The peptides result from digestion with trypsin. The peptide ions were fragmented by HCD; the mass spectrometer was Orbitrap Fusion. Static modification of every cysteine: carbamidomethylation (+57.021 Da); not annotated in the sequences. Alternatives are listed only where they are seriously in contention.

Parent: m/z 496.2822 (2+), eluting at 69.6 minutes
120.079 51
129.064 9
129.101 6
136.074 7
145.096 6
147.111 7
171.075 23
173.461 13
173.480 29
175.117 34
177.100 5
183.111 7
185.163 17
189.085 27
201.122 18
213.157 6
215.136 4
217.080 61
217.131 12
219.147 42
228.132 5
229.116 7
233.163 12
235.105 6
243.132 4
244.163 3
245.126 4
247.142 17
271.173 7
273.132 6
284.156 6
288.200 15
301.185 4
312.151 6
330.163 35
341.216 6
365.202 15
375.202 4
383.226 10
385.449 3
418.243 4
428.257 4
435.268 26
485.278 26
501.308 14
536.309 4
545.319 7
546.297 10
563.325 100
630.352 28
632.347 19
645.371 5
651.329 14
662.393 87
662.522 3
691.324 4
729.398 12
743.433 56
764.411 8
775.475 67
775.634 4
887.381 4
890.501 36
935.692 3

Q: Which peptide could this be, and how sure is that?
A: TDLVQFIR (almost certain)

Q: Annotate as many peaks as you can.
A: 120.079 immonium F | 175.117 y1 | 185.163 int. LV-28 | 189.085 a2 | 201.122 int. DL-28 | 213.157 int. LV | 217.080 b2 | 228.132 int. VQ | 229.116 int. DL | 271.173 y2-17 | 288.200 y2 | 312.151 b3-18 | 330.163 b3 | 341.216 int. LVQ | 375.202 int. VQF | 418.243 y3-17 | 435.268 y3 | 546.297 y4-17 | 563.325 y4 | 645.371 y5-17 | 662.393 y5 | 775.475 y6 | 890.501 y7

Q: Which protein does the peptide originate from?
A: Ubinuclein-2 (H4Q32_005544, A0ABQ8N2N6), residues 927 to 934 (shared; other genes: 2).

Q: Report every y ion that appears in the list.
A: y1, y2, y3, y4, y5, y6 and y7.

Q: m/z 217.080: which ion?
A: Ion b2 is the peak at m/z 217.080: the first 2 residues (TD), charge 1+.

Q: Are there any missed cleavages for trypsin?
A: None.